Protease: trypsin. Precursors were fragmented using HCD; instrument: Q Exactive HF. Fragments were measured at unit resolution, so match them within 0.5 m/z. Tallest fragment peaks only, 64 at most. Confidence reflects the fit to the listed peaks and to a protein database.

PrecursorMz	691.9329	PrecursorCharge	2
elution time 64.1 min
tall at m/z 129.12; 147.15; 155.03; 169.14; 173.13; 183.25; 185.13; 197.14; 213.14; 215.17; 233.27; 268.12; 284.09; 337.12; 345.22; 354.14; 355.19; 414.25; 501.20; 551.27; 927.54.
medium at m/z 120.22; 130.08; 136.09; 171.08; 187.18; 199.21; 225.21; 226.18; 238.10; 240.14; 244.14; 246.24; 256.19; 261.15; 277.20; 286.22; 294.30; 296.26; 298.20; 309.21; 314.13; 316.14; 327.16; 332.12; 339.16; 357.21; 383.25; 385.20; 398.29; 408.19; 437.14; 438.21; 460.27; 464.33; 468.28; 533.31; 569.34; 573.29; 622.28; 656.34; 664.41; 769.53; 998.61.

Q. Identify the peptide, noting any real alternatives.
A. ATLVAPASVITIVK (prob. 0.99)

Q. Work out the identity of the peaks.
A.
- y1, 147.15
- y2, 246.24
- y4, 460.27
- y5, 573.29
- y9, 927.54
- y9++, 464.33
- y10, 998.61
- b2, 173.13
- b3, 286.22
- b4, 385.20
- y1-H2O, 129.12
- b2-H2O, 155.03
- b3-H2O, 268.12
- b5-H2O, 438.21
- a4, 357.21

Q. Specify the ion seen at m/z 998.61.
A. m/z 998.61 is due to y10, that is, the last 10 residues (APASVITIVK), charge 1+.

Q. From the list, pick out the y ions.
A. y1, y2, y4, y5, y9 and y10.

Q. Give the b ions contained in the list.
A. b2, b3 and b4.

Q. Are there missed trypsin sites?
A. No.